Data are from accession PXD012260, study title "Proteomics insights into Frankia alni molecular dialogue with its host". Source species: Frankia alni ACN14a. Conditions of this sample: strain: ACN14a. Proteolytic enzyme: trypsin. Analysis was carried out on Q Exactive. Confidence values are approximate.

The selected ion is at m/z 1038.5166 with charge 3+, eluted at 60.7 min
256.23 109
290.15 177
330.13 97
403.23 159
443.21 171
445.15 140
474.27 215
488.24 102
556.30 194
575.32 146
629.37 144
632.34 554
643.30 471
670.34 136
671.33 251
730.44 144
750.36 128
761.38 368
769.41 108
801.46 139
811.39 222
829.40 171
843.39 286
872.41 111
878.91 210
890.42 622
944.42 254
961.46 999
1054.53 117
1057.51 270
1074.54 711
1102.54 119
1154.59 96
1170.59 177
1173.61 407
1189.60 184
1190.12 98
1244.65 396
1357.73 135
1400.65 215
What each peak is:
y2: 290.15
y3: 403.23
y4: 474.27
y5: 575.32
y6: 632.34
y7: 761.38
y8: 890.42
y9: 961.46
y10: 1074.54
y11: 1173.61
y12: 1244.65
y13: 1357.73
b4: 443.21
b5: 556.30
b6: 671.33
b8: 829.40
b9: 944.42
b10: 1057.51
b11: 1170.59
b13: 1400.65
y8-H2O: 872.41
b8-H2O: 811.39
internal-DDV: 330.13
internal-DDVD: 445.15
Leading candidate: VVEDLDGTDLLDDVDAALAVLAEEGTALDR, very high, 99%
Modifications: none; Formula: C132H217N33O53; Intensity explained: 73%; Cleavages seen: 20 of 29; Source protein: Dienelactone hydrolase domain-containing protein (FRAAL1029, Q0RRX1); Location: 82-111; Taxon: Frankia alni; Measured neutral mass: 3112.528 Da; Order taken from the database: V1-D4, G7-T8, V14-A17, D29-R30